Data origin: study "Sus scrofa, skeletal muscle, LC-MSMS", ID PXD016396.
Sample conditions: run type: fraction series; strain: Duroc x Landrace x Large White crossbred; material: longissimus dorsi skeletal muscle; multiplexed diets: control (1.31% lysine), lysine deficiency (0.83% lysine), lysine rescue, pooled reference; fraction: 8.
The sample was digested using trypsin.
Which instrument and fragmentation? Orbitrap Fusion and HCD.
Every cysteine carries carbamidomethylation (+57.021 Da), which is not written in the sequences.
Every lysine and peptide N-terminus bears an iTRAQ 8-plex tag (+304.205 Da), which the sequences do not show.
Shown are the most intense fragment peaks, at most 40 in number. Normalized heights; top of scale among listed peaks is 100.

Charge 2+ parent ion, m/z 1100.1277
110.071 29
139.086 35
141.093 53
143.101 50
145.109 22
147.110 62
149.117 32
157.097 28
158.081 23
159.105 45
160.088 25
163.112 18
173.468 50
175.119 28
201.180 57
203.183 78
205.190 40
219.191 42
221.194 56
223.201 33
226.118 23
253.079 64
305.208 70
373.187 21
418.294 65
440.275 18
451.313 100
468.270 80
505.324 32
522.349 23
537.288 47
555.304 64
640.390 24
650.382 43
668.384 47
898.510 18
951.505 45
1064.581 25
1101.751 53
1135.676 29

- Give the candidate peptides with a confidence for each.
  YSLPADLPQFIQAK [99%]

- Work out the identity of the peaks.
  intact tag (305.208); a1 (440.275); y1 (451.313); b1 (468.270); y2-NH3 (505.324); y2 (522.349); b2-H2O (537.288); b2 (555.304); a3 (640.390); b3-H2O (650.382); b3 (668.384); b6 (951.505); b7 (1064.581); y7 (1135.676)

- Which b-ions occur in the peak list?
  b1, b2, b3, b6 and b7.

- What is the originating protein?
  Nebulin isoform 3 (A0A481BBQ7), residues 999 to 1012; the same sequence is also encoded elsewhere (other genes: 20).